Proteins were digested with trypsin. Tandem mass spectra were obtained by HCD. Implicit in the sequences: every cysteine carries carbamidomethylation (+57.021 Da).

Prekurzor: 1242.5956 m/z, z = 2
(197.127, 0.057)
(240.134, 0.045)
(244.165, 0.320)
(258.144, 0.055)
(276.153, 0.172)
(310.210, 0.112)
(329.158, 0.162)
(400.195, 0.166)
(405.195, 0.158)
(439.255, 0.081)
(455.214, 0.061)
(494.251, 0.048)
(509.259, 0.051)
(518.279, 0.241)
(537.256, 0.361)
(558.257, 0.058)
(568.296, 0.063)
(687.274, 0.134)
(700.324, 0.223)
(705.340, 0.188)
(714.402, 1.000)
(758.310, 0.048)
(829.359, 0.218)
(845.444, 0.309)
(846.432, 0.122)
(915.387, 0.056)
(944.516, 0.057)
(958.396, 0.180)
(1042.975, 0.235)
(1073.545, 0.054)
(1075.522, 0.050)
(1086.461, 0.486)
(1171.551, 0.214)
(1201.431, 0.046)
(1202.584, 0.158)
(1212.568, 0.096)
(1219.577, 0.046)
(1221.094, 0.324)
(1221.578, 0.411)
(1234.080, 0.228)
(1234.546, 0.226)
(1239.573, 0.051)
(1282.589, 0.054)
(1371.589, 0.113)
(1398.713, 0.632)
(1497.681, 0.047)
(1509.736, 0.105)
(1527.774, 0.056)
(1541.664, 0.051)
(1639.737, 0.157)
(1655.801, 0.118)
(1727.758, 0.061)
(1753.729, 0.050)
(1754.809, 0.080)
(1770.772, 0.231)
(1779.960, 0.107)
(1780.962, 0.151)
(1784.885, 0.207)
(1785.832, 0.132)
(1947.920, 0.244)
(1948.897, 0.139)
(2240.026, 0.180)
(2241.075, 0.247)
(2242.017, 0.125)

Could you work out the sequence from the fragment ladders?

At charge 2+, a precursor m/z of 1242.5956 gives a neutral mass of 2483.177 Da.

y ions read from the C-terminal end; the starting point is water plus a proton (19.018):
y2 276.153: +257.135 = tentatively A + W, or E + K, or R + T, order unknown
y3 405.195: +129.042 = E
y4 518.279: +113.084 = L/I
y6 714.402: +196.123 = tentatively P + V, order unknown
y7 845.444: +131.042 = M
y8 944.516: +99.072 = V
y9 1073.545: +129.029 = E
y10 1202.584: +129.039 = E
y12 1398.713: +196.129 = tentatively P + V, order unknown
y14 1655.801: +257.088 = tentatively C(+57.02) + P, or E + Q, order unknown
y16 1947.920: +292.119 = tentatively E + Y, order unknown
Difference between MH+ and the last y ion: 536.26 = a gap, left open

b ladder as read from the N-terminus, with a proton (1.007) as the base:
b(n) 329.158: +328.151 = a gap, left open
b(n) 400.195: +71.037 = A
b(n) 537.256: +137.061 = H
b(n) 700.324: +163.068 = Y
b(n) 829.359: +129.035 = E
b(n) 958.396: +129.037 = E
b(n) 1086.461: +128.065 = Q
b(n) 1282.589: +196.128 = tentatively P + V, order unknown
b(n) 1639.737: +357.148 = a gap, left open
b(n) 1770.772: +131.035 = M

Together the steps give <328.151>AHYEEQ<196.128>EEVM<196.123>LE<257.135>, with each open stretch written as its mass. Read L as L or I.

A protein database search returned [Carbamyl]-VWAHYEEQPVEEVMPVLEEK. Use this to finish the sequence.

The gap of 328.151 is [Carbamyl]-VW, calculated 328.154.
The gap of 196.128 is PV, calculated 196.121.
The gap of 196.123 is PV, calculated 196.121.
The gap of 257.135 is EK, calculated 257.138.
Whole peptide: calculated 2483.168 Da, measured 2483.177.

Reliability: very high, 99%
What each peak is: 197.127 is internal PV; 258.144 is y2-H2O; 276.153 is y2; 310.210 is internal PVL; 329.158 is b2; 400.195 is b3; 405.195 is y3; 439.255 is internal PVLE; 455.214 is internal PVEE; 509.259 is a4; 518.279 is y4; 537.256 is b4; 568.296 is internal PVLEE; 700.324 is b5; 714.402 is y6; 829.359 is b6; 845.444 is y7; 944.516 is y8; 958.396 is b7; 1073.545 is y9; 1086.461 is b8; 1171.551 is y19^2; 1202.584 is y10; 1234.080 is parent-NH3^2; 1282.589 is b10; 1398.713 is y12; 1509.736 is y13-NH3; 1639.737 is b13; 1655.801 is y14; 1753.729 is b14-NH3; 1770.772 is b14; 1784.885 is y15; 1947.920 is y16; 1948.897 is b16-H2O